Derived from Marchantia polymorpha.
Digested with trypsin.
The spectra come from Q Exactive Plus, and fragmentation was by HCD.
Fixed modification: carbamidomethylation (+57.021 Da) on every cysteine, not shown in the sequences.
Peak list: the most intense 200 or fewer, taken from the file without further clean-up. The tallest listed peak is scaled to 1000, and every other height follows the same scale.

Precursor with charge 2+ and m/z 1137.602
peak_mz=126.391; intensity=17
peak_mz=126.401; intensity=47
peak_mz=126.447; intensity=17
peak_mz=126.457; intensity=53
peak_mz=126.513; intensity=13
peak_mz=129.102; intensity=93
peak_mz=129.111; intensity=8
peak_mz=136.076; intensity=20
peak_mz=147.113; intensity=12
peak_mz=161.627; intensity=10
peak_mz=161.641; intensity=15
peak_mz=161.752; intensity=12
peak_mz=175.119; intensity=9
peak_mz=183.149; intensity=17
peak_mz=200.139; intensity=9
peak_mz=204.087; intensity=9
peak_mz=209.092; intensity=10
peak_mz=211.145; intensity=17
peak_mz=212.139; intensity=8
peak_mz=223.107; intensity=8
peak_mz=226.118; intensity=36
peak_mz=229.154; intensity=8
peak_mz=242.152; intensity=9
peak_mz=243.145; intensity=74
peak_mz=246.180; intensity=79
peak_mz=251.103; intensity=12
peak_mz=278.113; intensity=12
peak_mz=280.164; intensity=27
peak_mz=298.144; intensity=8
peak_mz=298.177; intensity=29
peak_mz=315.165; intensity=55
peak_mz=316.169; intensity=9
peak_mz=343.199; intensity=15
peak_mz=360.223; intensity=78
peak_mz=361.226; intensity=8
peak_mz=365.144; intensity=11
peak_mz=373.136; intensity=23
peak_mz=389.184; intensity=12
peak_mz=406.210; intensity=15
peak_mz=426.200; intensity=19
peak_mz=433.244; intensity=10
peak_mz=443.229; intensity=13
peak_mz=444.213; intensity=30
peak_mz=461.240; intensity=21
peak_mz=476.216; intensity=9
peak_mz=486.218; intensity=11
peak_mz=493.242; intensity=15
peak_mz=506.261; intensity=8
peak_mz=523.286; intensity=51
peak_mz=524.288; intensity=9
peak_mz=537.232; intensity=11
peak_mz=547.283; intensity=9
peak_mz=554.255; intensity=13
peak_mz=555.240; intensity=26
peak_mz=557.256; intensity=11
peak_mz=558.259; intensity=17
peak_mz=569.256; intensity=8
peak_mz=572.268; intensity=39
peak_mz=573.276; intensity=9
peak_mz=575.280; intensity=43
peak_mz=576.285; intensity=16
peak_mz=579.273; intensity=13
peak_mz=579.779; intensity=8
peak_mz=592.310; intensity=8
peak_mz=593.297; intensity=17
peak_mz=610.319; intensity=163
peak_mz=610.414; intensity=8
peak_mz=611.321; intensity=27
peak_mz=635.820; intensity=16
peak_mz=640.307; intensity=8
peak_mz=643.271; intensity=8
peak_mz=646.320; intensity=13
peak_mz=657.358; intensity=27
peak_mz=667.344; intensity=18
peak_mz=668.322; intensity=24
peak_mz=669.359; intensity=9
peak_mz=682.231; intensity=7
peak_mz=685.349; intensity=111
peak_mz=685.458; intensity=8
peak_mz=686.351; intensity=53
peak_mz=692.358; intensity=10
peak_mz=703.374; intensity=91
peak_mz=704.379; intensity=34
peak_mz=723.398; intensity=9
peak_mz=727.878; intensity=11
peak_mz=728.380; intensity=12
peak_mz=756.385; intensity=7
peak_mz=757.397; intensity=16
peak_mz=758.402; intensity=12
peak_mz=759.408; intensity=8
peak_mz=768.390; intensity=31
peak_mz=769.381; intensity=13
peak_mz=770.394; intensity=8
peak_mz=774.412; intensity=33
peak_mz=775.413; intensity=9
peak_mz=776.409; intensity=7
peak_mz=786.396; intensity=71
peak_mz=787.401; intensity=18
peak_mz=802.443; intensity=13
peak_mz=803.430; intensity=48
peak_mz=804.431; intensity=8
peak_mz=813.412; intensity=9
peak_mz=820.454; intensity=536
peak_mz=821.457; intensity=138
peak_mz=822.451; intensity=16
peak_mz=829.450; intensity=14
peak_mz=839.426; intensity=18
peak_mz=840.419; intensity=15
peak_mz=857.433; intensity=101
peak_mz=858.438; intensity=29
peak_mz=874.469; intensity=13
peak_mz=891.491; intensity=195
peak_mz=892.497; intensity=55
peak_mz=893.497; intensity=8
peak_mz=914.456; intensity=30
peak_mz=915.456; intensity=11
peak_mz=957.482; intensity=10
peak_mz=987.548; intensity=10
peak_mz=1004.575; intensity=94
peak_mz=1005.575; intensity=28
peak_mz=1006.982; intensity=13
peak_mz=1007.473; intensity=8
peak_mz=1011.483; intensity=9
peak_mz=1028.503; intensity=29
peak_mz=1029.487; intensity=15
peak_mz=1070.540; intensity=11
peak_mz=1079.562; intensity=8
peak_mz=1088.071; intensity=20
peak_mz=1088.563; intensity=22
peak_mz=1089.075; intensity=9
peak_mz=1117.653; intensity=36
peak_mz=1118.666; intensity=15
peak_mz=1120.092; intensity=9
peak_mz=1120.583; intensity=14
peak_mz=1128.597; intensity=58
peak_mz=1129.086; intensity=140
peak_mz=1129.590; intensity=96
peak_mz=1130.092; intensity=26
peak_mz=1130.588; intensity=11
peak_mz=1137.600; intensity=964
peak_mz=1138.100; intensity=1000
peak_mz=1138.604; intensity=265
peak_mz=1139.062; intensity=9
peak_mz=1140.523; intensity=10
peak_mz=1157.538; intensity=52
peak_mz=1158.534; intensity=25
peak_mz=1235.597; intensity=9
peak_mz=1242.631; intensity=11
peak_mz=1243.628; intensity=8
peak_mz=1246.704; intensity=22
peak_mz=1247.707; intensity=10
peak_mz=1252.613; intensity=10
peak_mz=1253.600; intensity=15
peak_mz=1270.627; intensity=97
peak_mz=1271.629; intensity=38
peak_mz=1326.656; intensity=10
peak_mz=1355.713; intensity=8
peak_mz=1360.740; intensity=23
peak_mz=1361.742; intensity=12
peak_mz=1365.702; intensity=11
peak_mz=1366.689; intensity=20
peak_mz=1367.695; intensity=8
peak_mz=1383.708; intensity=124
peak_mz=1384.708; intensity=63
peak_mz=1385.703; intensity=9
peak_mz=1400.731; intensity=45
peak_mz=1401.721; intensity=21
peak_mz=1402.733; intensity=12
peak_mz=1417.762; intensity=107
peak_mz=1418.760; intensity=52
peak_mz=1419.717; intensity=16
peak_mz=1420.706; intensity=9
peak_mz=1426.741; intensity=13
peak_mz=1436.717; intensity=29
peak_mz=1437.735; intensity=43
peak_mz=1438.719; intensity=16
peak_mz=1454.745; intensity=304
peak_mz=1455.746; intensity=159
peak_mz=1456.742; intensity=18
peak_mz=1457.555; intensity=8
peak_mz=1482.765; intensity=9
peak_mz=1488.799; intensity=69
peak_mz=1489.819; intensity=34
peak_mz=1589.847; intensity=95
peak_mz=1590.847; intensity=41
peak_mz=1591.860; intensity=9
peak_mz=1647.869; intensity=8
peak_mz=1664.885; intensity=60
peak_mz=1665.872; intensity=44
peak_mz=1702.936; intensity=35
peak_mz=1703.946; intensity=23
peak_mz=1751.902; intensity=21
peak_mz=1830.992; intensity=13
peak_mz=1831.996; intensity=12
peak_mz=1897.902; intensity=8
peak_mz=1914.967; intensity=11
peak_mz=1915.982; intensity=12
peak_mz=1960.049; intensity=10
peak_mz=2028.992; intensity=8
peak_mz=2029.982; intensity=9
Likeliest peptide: KADEQLTAGNEILAPISYNKV (confident)
Mods: none; Formula: C100H164N26O34; Share of listed intensity explained: 86%; Backbone bonds with an ion: 18 of 20; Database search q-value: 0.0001; Taxon: Marchantia polymorpha; Order not fixed by the main ion series: K1-A2, K20-V21
Peak identities: immonium Y = 136.076, PI-28 internal = 183.149, b(2) = 200.139, PI internal = 211.145, SY-28 internal = 223.107, y(2)-17 = 229.154, QL internal = 242.152, NK internal = 243.145, y(2) = 246.180, SY internal = 251.103, YN internal = 278.113, PIS-18 internal = 280.164, PIS internal = 298.177, b(3) = 315.165, b(3) iso1 = 316.169, y(3)-17 = 343.199, y(3) = 360.223, y(3) iso1 = 361.226, SYN internal = 365.144, DEQ internal = 373.136, YNK internal = 406.210, b(4)-18 = 426.200, PISY internal = 461.240, DEQL internal = 486.218, SYNK internal = 493.242, y(4)-17 = 506.261, y(4) = 523.286, y(4) iso1 = 524.288, b(5)-18 = 554.255, b(5)-17 = 555.240, b(5) = 572.268, b(5) iso1 = 573.276, PISYN internal = 575.280, PISYN internal iso1 = 576.285, b(11)^2+ = 579.273, b(11)^2+ iso1 = 579.779, y(5)-18 = 592.310, y(5)-17 = 593.297, y(5) = 610.319, y(5) iso1 = 611.321, b(12)^2+ = 635.820, a(6) = 657.358, b(6)-18 = 667.344, b(6)-17 = 668.322, b(6) = 685.349, b(6) iso1 = 686.351, b(13)^2+ = 692.358, PISYNK internal = 703.374, PISYNK internal iso1 = 704.379, y(6) = 723.398, b(14)^2+ = 727.878, b(14)^2+ iso1 = 728.380, a(7) = 758.402, a(7) iso1 = 759.408, b(7)-18 = 768.390, b(7) = 786.396, b(7) iso1 = 787.401, y(7)-18 = 802.443, y(7)-17 = 803.430, y(7)-17 iso1 = 804.431, y(7) = 820.454, y(7) iso1 = 821.457, b(8)-18 = 839.426, b(8) = 857.433, b(8) iso1 = 858.438, y(8)-17 = 874.469, y(8) = 891.491, y(8) iso1 = 892.497, y(8) iso2 = 893.497, b(9) = 914.456, b(9) iso1 = 915.456, y(9)-17 = 987.548, y(9) = 1004.575, y(9) iso1 = 1005.575, b(10) = 1028.503, b(20)-17^2+ = 1070.540, y(10) = 1117.653, y(10) iso1 = 1118.666, precursor-18^2+ = 1128.597, precursor-17^2+ = 1129.086, precursor-17^2+ iso1 = 1129.590, precursor-17^2+ iso2 = 1130.092, precursor-17^2+ iso3 = 1130.588, precursor^2+ = 1137.600, precursor^2+ iso1 = 1138.100, precursor^2+ iso2 = 1138.604, b(11)-17 = 1140.523, b(11) = 1157.538, b(11) iso1 = 1158.534, a(12) = 1242.631, a(12) iso1 = 1243.628, y(11) = 1246.704, y(11) iso1 = 1247.707, b(12)-18 = 1252.613, b(12)-17 = 1253.600, b(12) = 1270.627, b(12) iso1 = 1271.629, a(13) = 1355.713, y(12) = 1360.740, y(12) iso1 = 1361.742, b(13)-18 = 1365.702, b(13)-17 = 1366.689, b(13)-17 iso1 = 1367.695, b(13) = 1383.708, b(13) iso1 = 1384.708, b(13) iso2 = 1385.703, y(13)-17 = 1400.731, y(13) = 1417.762, y(13) iso1 = 1418.760, a(14) = 1426.741, b(14) = 1454.745, b(14) iso1 = 1455.746, b(14) iso2 = 1456.742, y(14) = 1488.799, y(15) = 1589.847, y(15) iso1 = 1590.847, y(15) iso2 = 1591.860, b(16)-17 = 1647.869, b(16) = 1664.885, y(16) = 1702.936, y(16) iso1 = 1703.946, b(17) = 1751.902, y(17) = 1830.992, y(17) iso1 = 1831.996, b(18) = 1914.967, b(18) iso1 = 1915.982, y(18) = 1960.049